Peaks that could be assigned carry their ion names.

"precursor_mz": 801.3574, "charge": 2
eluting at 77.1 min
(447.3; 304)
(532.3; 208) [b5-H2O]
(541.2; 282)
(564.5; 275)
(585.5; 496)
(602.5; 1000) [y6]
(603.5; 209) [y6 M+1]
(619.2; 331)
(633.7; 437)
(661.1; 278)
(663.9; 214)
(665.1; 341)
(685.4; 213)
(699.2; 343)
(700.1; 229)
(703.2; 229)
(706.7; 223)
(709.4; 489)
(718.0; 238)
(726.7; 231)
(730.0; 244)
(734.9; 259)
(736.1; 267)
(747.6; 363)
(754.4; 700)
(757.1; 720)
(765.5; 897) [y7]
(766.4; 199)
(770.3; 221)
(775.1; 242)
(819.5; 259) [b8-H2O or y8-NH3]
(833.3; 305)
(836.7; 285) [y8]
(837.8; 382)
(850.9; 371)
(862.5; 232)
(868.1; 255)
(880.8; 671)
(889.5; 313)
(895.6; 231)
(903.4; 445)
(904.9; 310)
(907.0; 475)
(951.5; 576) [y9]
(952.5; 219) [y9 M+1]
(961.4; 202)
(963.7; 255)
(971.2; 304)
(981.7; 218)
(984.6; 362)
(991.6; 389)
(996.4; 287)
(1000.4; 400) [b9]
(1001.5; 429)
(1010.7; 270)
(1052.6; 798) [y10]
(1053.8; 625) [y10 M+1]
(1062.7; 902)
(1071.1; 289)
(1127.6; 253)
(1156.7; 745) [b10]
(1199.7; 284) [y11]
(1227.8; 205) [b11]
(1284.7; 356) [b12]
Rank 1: TADDFTDAYRAGIDA
Conf.: 99%
Elemental formula: C68H100N18O27; Theoretical neutral mass: 1600.7005 Da; Precursor error: -0.2 ppm; Bond coverage: 9 of 14; From protein: DNA-directed RNA polymerase subunit Rpo11 (rpo11, A0A558GFH2)

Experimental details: organism=Haloferax volcanii. The sample: material: cytoplasmic extract, nickel affinity eluate; extract: His6-tag co-affinity isolation, tryptic digest. Digest: trypsin. The peptide ions were fragmented by CID; the mass spectrometer was LTQ Orbitrap Velos. The fragment scans are low resolution (about ±0.5 m/z).